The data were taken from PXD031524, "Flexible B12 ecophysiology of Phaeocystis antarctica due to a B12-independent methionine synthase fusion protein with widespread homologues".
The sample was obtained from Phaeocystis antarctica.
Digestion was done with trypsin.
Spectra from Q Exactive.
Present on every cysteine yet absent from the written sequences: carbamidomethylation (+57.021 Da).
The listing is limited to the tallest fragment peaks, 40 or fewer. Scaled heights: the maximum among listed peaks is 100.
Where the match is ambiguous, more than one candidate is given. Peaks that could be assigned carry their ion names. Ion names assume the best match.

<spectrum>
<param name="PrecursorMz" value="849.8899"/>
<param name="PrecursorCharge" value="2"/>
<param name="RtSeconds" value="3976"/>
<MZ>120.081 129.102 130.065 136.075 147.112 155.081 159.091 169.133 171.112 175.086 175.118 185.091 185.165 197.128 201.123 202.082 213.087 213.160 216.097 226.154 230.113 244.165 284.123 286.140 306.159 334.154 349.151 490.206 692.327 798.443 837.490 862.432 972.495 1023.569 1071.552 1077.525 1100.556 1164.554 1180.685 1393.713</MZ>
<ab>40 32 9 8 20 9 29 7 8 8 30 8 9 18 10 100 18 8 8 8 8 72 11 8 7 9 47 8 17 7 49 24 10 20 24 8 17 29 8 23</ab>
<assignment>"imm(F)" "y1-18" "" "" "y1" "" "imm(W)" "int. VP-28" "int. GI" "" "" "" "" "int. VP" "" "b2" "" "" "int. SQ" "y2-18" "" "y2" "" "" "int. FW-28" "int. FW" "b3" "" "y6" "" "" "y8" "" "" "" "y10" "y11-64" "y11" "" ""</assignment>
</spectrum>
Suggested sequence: SNFWSSQGIM(ox)DSVPK
How sure: very high, 99%
PTMs: oxidation on M10
Chemical formula: C74H111N19O25S
Monoisotopic mass: 1697.7719 Da
Precursor error: -3.9 ppm
Intensity explained: 63%
Cleavages seen: 8 of 14
Protein match: Uncharacterized protein (PANT1444_LOCUS20550, A0A7S0NFT8)
Species: Phaeocystis antarctica
Neutral mass: 1697.765 Da
Order taken from the database: S1-N2, S6-Q7, G8-I9, M10-V13